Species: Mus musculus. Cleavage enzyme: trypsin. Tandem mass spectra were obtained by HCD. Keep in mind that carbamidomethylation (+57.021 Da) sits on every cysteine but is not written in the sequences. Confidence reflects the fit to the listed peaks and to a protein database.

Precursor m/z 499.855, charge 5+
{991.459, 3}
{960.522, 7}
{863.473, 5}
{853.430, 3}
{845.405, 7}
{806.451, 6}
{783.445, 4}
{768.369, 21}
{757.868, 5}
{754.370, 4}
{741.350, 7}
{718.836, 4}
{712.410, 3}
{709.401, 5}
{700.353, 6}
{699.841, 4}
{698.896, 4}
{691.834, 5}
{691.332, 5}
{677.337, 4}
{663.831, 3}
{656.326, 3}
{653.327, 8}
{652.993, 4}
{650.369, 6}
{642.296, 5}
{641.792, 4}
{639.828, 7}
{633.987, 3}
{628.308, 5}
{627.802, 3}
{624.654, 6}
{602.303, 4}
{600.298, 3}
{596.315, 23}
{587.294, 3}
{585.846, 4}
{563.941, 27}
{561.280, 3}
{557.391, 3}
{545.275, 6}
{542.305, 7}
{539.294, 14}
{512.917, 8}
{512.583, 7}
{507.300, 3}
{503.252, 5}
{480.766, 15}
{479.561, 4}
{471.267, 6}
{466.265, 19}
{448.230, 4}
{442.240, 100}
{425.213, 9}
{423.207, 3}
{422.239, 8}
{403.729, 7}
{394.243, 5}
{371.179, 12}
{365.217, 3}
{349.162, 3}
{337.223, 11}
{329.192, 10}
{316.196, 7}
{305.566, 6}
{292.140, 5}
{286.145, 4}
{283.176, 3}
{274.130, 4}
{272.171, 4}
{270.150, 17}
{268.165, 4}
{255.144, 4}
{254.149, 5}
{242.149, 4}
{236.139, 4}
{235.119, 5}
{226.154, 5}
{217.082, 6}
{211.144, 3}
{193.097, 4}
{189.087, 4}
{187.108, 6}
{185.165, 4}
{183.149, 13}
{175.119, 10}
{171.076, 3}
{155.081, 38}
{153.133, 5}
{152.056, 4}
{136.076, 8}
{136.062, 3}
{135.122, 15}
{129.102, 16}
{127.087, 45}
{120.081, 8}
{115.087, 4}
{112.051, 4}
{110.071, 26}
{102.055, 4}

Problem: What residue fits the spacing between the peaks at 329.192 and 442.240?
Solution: Spacing 113.048 -> proline (P) with oxidation, residue mass 113.048.

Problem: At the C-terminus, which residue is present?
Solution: Arginine, R.

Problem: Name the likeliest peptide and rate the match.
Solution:
- GPVGPHGPPGKDGTSGHPGPIGPP[Oxidation]GPR, high, 90%

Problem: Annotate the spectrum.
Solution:
m/z 442.240: y4
m/z 127.087: a2
m/z 155.081: b2
m/z 563.941: b19+++
m/z 110.071: imm(H)
m/z 596.315: y6
m/z 768.369: b17++
m/z 270.150: y5++
m/z 480.766: y10++
m/z 539.294: y5
m/z 183.149: int. PI-CO
m/z 175.119: y1
m/z 329.192: y3
m/z 425.213: y4-NH3
m/z 422.239: int. PGPIG
m/z 653.327: b22+++ 13C
m/z 512.917: b17+++ 13C
m/z 960.522: y10
m/z 403.729: y8++
m/z 845.405: b19++
m/z 512.583: b17+++
m/z 700.353: y15++
m/z 806.451: y8
m/z 691.834: b16-NH3++ 13C
m/z 691.332: b16-NH3++
m/z 757.868: y16++
m/z 292.140: int. GPH
m/z 235.119: int. PH
m/z 709.401: y7
m/z 863.473: y9
m/z 226.154: a3
m/z 254.149: b3
m/z 652.993: b22+++
m/z 236.139: b3-H2O
m/z 602.303: b7
m/z 268.165: int. GPI
m/z 272.171: y2
m/z 699.841: b16++
m/z 189.087: int. TS
m/z 448.230: y14+++
m/z 255.144: y2-NH3
m/z 171.076: int. P[Oxidation]G
m/z 853.430: b10
m/z 633.987: b21+++
m/z 349.162: int. GPHG
m/z 283.176: int. PGK
m/z 365.217: int. PGPI
m/z 211.144: int. PI

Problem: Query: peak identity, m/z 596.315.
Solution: m/z 596.315 is identified as y6, representing the last 6 residues (GPPGPR), charge 1+.

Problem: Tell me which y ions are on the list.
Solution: y1, y2, y3, y4, y5, y6, y7, y8, y9, y10, y14, y15 and y16.

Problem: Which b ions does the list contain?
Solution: b2, b3, b7, b10, b16, b17, b19, b21 and b22.

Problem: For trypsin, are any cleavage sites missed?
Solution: Count: 1. Location: after K11.